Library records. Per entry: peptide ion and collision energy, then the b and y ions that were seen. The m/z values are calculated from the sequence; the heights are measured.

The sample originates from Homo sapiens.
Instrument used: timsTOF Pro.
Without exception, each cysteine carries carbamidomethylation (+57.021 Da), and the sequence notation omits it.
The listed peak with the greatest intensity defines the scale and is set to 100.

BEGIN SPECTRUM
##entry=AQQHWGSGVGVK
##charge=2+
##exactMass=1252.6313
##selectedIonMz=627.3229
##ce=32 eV
m/z, RelativeIntensity %, assignment
303.203, 36, y3
328.162, 58, b3
459.293, 100, y5
465.220, 82, b4
546.325, 30, y6
603.346, 51, y7
708.321, 31, b6
789.425, 66, y8
795.353, 35, b7
852.375, 52, b8
926.484, 62, y9
1008.465, 25, b10
1054.543, 41, y10
1107.533, 33, b11
END SPECTRUM

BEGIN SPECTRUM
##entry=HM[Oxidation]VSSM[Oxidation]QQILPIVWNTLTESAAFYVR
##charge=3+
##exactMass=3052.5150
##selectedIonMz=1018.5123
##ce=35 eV
m/z, RelativeIntensity %, assignment
274.187, 82, y2
642.807, 100, b11^2
699.349, 89, b12^2
726.393, 93, y6
779.388, 56, y13^2
933.991, 48, y16^2
1043.516, 58, y9
1074.471, 48, b9
1187.555, 86, b10
1292.167, 42, y22^2
END SPECTRUM

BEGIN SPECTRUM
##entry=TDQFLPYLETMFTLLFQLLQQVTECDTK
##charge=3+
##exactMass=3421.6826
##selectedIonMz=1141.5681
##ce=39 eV
m/z, RelativeIntensity %, assignment
554.751, 100, y9^2
605.293, 81, b5
753.308, 59, y6
865.409, 66, b7
980.435, 88, y8
1339.624, 69, b11
END SPECTRUM

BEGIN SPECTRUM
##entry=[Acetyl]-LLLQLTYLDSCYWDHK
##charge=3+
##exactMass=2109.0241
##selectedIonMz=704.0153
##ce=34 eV
m/z, RelativeIntensity %, assignment
612.261, 14, y9^2
887.524, 100, b7
995.404, 91, y7
1110.431, 60, y8
1115.635, 52, b9
1223.515, 42, y9
END SPECTRUM

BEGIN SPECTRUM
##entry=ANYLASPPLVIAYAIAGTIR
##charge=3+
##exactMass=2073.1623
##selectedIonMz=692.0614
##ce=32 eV
m/z, RelativeIntensity %, assignment
315.700, 80, y6^2
349.151, 52, b3
446.272, 91, y4
517.309, 51, y5
533.272, 49, b5
620.304, 54, b6
630.393, 100, y6
679.414, 35, y13^2
701.430, 56, y7
717.357, 62, b7
727.940, 54, y14^2
864.494, 43, y8
927.493, 75, b9
1026.562, 42, b10
1048.615, 33, y10
END SPECTRUM

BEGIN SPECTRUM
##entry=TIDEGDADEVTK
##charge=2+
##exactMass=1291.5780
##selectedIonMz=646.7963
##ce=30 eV
m/z, RelativeIntensity %, assignment
248.160, 68, y2
330.166, 52, b3
459.209, 60, b4
476.271, 56, y4
591.298, 50, y5
662.336, 43, y6
777.362, 33, y7
817.321, 39, b8
834.384, 100, y8
963.427, 72, y9
1078.453, 60, y10
END SPECTRUM